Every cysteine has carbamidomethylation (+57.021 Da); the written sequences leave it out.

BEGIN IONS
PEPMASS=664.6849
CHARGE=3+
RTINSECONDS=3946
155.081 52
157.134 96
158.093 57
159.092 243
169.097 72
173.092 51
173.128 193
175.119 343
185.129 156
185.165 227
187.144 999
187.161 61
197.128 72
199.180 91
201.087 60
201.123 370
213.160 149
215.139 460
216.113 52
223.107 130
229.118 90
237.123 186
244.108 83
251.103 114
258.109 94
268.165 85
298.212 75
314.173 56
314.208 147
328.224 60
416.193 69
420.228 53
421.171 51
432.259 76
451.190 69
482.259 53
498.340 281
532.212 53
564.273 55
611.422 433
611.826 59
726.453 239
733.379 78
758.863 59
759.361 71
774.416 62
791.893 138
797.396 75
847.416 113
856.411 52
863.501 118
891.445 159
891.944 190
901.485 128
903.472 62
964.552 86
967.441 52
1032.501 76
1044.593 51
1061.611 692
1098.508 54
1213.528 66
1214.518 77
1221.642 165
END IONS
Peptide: TLIAEGWCPTHDLPLIR
Assignment confidence: high
PTMs: only the fixed ones | Chemical formula: C90H142N24O25S | Intensity explained: 61% | Organism: Madurella mycetomatis | Neutral mass: 1991.033 Da
Ions assigned:
157.13,int. IA-CO
158.09,y1-NH3
159.09,immonium W
173.09,int. AE-CO
175.12,y1
185.13,int. IA
187.14,a2
197.13,b2-H2O
201.09,int. AE
201.12,int. DL-CO
215.14,b2
216.11,int. GW-CO
229.12,int. DL
244.11,int. GW
258.11,int. AEG
298.21,int. LIA
314.17,int. IAE
328.22,b3
432.26,y7^2
498.34,y4
611.42,y5
726.45,y6
797.40,y13^2
964.55,y8
1044.59,y9-NH3
1061.61,y9
1221.64,y10

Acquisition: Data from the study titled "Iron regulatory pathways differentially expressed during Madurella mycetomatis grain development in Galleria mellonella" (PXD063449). Sample: Madurella mycetomatis. Conditions of this sample: strain: MM55; material: mycelia; treatment: iron limitation; time: 7 days; medium: iron-deplete yeast nitrogen base with glucose and glutamine, pH 6.5; extract: SDS lysate, FASP tryptic digest. Peptides were produced with trypsin as the protease. Acquisition: HCD on Q Exactive.